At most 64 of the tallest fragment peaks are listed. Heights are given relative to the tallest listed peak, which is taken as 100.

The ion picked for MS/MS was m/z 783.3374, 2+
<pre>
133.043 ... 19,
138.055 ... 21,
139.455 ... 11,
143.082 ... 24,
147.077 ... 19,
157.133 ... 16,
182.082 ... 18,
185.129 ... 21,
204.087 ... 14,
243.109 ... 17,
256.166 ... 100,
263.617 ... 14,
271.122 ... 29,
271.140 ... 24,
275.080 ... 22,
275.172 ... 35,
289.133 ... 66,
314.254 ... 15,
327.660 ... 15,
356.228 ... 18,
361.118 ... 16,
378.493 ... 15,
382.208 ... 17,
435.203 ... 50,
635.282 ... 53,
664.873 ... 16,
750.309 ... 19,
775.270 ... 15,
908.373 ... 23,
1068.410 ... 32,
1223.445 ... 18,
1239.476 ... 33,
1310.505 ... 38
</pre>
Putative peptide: AAIAGNC[Carbamidomethyl]GTDAEC[Carbamidomethyl]KQ
Posterior probability: 99%
Elemental formula: C60H100N20O25S2; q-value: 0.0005; Source protein: Disease resistance R13L4/SHOC-2-like LRR domain-containing protein (CELE_F56A8.3, Q95ZS5); Protein positions: 124-138; Taxon: Caenorhabditis elegans; Precursor neutral mass: 1564.660 Da; Peptide ends: one end was not made by the enzyme; Order not shown by the fragments: G5-N6, G8-T9, A11-E12
Labelled peaks:
147.08 y1
275.17 y2
435.20 y3
635.28 y5
750.31 y6
908.37 y8
1068.41 y9
1239.48 y11
1310.51 y12
143.08 b2
256.17 b3
157.13 int(AI-CO)
185.13 int(AI)
243.11 int(AGN)
275.08 int(NC[Carbamidomethyl])
289.13 int(C[Carbamidomethyl]K)
361.12 int(AEC[Carbamidomethyl])
133.04 imm. C(cam)

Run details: Species sampled: Caenorhabditis elegans. Sample details: strain: syp-4::ha(ie29); gfp::cosa-1(meIs8); genotype: HA-tagged SYP-4, GFP-tagged COSA-1; material: meiotic nuclei from germline; time: young adult (48 hours after L1); medium: peptone-enriched nematode growth medium with E. coli OP50; treatment: bait: anti-HA antibody (SYP-4::HA); extract: anti-HA immunoprecipitation, in-gel digestion. Cleaved with chymotrypsin.